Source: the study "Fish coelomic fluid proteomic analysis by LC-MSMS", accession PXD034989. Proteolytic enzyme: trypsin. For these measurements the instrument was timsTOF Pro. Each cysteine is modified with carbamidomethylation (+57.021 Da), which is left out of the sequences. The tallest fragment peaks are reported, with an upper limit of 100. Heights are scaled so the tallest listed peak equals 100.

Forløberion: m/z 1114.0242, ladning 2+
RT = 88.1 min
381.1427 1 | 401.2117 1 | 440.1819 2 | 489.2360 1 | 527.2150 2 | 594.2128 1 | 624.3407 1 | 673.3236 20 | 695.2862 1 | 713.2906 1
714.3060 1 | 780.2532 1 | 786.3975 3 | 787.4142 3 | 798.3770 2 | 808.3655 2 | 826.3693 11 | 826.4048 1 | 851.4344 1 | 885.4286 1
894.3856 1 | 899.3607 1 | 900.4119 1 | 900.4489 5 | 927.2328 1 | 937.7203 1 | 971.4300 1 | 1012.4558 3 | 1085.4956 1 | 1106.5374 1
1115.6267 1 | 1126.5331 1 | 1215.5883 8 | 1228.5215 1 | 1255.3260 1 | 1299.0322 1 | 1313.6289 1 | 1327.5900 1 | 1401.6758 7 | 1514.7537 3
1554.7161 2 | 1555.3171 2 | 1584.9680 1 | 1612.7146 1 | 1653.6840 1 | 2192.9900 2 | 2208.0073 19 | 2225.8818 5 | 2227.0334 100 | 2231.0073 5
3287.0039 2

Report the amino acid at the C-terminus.
Arginine [R].

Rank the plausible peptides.
FYESWLWTDVNLPSQADR
ID confidence: 0.99
Close rivals: nothing close

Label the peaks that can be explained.
440.1819	b3
489.2360	y4
527.2150	b4
673.3236	y6
695.2862	b5-H2O
713.2906	b5
786.3975	y7
798.3770	a6
808.3655	b6-H2O
826.3693	b6
885.4286	y15-H2O 2+
900.4489	y8
1012.4558	b7
1215.5883	y11
1228.5215	b9
1327.5900	b10
1401.6758	y12
1514.7537	y13
1554.7161	b12
2227.0334	prec

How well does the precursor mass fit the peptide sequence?
The expected m/z is 1114.0264, making the error -1.9 ppm.

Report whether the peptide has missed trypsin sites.
Zero.

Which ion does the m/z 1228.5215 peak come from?
m/z 1228.5215 represents b9, namely the first 9 residues (FYESWLWTD), charge 1+.